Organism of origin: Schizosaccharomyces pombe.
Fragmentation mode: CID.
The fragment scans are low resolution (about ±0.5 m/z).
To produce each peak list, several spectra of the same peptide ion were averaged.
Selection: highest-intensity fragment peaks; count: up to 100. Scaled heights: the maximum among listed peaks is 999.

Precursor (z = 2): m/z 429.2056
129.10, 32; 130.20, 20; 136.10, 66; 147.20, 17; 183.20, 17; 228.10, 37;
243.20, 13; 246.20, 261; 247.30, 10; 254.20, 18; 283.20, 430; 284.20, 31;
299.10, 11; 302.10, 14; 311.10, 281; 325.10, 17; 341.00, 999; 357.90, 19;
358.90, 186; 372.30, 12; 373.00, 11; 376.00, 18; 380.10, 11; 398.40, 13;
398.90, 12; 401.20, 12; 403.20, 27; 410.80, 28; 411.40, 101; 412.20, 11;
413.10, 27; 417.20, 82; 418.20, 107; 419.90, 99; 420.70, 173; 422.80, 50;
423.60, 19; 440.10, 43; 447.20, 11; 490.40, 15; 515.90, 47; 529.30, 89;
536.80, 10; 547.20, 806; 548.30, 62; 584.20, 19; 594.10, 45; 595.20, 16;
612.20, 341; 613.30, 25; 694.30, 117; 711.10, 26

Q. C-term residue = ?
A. Lysine, K.

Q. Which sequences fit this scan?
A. YFEGDVK (0.98)

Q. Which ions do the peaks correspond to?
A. 129.10 (y1-H2O+), 228.10 (y2-H2O+), 246.20 (y2+), 283.20 (a2+), 311.10 (b2+), 418.20 (y4+), 440.10 (b3+), 529.30 (y5-H2O+), 547.20 (y5+), 548.30 (y5+ isotope), 594.10 (b5-H2O+), 595.20 (b5-H2O+ isotope), 612.20 (b5+), 613.30 (b5+ isotope), 694.30 (y6+)

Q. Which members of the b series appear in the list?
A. b2, b3 and b5.